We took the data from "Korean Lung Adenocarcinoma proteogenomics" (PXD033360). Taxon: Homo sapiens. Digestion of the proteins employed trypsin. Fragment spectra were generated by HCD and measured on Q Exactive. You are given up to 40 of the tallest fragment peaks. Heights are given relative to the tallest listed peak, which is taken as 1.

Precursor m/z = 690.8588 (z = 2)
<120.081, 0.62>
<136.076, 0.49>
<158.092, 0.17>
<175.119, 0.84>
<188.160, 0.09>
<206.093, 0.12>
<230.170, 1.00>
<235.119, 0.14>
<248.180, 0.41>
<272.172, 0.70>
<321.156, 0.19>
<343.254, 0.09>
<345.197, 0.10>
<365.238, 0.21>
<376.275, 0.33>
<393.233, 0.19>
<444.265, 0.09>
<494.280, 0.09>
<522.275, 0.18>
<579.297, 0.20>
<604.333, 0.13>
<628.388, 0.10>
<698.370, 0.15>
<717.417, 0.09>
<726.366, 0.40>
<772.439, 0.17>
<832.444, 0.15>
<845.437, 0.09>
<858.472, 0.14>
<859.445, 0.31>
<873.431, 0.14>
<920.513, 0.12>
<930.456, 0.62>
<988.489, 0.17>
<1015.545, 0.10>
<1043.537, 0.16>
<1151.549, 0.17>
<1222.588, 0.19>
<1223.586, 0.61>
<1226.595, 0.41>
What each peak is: [(175.12, "y1"), (859.45, "y7"), (988.49, "y8"), (393.23, "b1"), (522.28, "b2"), (579.30, "b3"), (726.37, "b4"), (873.43, "b5"), (930.46, "b6"), (1043.54, "b7"), (158.09, "y1-17"), (321.16, "y2-17"), (365.24, "a1"), (494.28, "a2"), (698.37, "a4"), (845.44, "a5"), (1015.55, "a7"), (120.08, "imm(F)"), (136.08, "imm(Y)"), (230.17, "intact tag")]
ID: [+229.1629]-YEGFFGLYR
Certainty: 0.99
Modifications: a TMT 6/10/11-plex tag on the N-terminus | Molecular formula: C65[13C]4H94N13[15N]O16 | Calculated monoisotopic mass: 1379.7077 Da | Precursor error: -3.4 ppm | Matched intensity: 59% | Bonds covered: 8 of 8 | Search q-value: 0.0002 | Precursor neutral mass: 1379.703 Da | Order not fixed by the main ion series: none